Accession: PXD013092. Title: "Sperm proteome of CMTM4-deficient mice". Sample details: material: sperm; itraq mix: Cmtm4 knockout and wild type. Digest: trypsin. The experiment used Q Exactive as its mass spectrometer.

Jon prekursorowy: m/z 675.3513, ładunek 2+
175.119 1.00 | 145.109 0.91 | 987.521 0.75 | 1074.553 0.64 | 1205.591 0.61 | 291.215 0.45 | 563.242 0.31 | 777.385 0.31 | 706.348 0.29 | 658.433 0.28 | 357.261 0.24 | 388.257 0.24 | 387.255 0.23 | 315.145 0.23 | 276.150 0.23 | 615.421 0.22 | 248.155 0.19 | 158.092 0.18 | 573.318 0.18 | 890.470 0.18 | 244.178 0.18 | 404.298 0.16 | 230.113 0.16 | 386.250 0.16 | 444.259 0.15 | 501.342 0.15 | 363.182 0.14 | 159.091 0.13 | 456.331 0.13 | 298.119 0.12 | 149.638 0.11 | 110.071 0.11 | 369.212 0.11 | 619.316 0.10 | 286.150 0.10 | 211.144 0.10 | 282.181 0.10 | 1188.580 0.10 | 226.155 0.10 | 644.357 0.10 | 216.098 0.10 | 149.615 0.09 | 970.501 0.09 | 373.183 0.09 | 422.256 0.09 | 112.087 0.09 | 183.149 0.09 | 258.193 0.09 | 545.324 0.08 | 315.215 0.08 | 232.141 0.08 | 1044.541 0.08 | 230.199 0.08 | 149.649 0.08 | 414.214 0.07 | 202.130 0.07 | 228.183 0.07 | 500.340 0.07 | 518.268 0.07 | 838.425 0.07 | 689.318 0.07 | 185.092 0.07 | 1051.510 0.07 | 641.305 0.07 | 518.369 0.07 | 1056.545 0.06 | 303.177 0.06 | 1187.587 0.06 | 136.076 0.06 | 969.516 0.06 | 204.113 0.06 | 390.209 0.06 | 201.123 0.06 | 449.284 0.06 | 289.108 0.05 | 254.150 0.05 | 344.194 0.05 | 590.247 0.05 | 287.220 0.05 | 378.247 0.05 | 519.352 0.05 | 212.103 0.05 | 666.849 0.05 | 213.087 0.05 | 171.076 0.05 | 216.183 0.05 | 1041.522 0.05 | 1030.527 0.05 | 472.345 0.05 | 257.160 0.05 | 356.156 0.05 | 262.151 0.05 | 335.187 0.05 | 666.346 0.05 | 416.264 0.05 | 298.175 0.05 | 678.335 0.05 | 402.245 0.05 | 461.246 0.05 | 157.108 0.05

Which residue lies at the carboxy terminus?
Arginine [R].

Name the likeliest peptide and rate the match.
[+144.1021]-MSPLASTQSQR
Confidence: secure

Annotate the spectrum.
112.09 = immonium R-NH3, 145.11 = cleaved tag, 157.11 = y1-H2O, 158.09 = y1-NH3, 175.12 = y1, 248.16 = a1, 276.15 = b1, 282.18 = int. PLA, 286.15 = y2-NH3, 298.18 = int. SPL, 303.18 = y2, 335.19 = a2, 363.18 = b2, 369.21 = int. SPLA, 373.18 = y3-NH3, 390.21 = y3, 518.27 = y4, 545.32 = a4, 573.32 = b4, 619.32 = y5, 644.36 = b5, 666.35 = precursor-H2O 2+, 666.85 = precursor-H2O 2+ isotope, 689.32 = y6-NH3, 706.35 = y6, 777.39 = y7, 890.47 = y8, 969.52 = y9-H2O, 970.50 = y9-NH3, 987.52 = y9, 1056.55 = y10-H2O, 1074.55 = y10

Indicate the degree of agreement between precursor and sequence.
Since the calculated m/z is 675.3518, the error works out to -0.8 ppm.

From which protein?
Endonuclease domain-containing 1 protein (Endod1, Q8C522), residues 302 to 312.

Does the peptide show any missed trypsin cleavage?
Zero.